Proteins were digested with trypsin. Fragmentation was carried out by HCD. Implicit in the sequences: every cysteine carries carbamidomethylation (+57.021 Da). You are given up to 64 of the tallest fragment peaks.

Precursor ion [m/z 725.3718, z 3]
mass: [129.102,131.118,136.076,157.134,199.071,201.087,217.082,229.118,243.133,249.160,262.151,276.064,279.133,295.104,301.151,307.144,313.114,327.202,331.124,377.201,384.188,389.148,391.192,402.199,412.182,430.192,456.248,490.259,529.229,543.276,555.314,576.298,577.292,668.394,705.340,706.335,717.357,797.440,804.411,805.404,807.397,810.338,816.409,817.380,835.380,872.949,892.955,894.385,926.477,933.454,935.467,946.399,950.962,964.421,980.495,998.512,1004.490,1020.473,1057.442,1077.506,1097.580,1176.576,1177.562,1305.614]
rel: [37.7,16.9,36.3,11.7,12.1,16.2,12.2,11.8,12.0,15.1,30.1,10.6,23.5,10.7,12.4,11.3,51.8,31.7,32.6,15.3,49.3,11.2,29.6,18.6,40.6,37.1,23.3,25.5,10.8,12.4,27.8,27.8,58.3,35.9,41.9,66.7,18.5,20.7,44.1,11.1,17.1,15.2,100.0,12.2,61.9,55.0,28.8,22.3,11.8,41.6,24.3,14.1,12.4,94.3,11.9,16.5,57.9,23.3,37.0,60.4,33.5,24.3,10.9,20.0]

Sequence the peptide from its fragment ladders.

The precursor has m/z 725.3718 and charge 3+, which gives a neutral mass of 2173.094 Da.

y ions read from the C-terminal end; the starting point is water plus a proton (19.018):
y2 262.151: +243.133 = possibly D + K, or R + S
y3 391.192: +129.041 = E
y4 490.259: +99.067 = V
y5 577.292: +87.033 = S
y6 706.335: +129.043 = E
y7 835.380: +129.045 = E
y8 964.421: +129.041 = E
y9 1077.506: +113.085 = L/I
y10 1176.576: +99.070 = V
y11 1305.614: +129.038 = E
What remains between the final y ion and the whole peptide (MH+)? 868.49 = a stretch of undetermined residues

b series, reading in from the N-terminus, initial value a proton (1.007):
b2 217.082: +216.075 = possibly D + T, or E + S
b3 331.124: +114.042 = N
b4 430.192: +99.068 = V
b5 543.276: +113.084 = L/I
b 998.512: +455.236 = a stretch of undetermined residues
b 1097.580: +99.068 = V

From b 543.276, y 1305.614 and the neutral mass: 326.22 = a stretch of undetermined residues

The steps fix [216.075 Da]NVL[326.22 Da]EVLEEESVE[243.133 Da], where a mass stands for residues that they leave open. Read L as L or I.

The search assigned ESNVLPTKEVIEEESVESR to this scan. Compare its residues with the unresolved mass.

216.075: ES, 216.075 by calculation
326.22: PTK, 326.195 by calculation
243.133: SR, 243.133 by calculation
Its calculated mass is 2173.075 Da, and the precursor gives 2173.094.

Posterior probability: 0.90
Fragment annotation: y14²⁺ at 816.409, y8 at 964.421, y6 at 706.335, y7 at 835.380, y9 at 1077.506, y5 at 577.292, y15²⁺ at 872.949, b3-H2O at 313.114, b4-H2O at 412.182, b4 at 430.192, int. PTKEVI at 668.394, b10 at 1097.580, b3 at 331.124, int. NVL at 327.202, y2 at 262.151, y3 at 391.192, int. PTKEV at 555.314, y4 at 490.259, y10 at 1176.576, y11 at 1305.614, a4 at 402.199, y12²⁺ at 717.357, y14-H2O²⁺ at 807.397, b9 at 998.512, int. SNV at 301.151, b5 at 543.276, b2 at 217.082, b2-H2O at 199.071, int. IE at 243.133, b9-H2O at 980.495, int. EV at 229.118
Apparently also in the isolation window: SKETAM(ox)TEYIAEVEAQTEK, charge 3, m/z 725.34; its peaks: y3 at 377.201, y5 at 576.298, y6 at 705.340, y7 at 804.411, b8 at 894.385, y8 at 933.454, y9 at 1004.490, b9 at 1057.442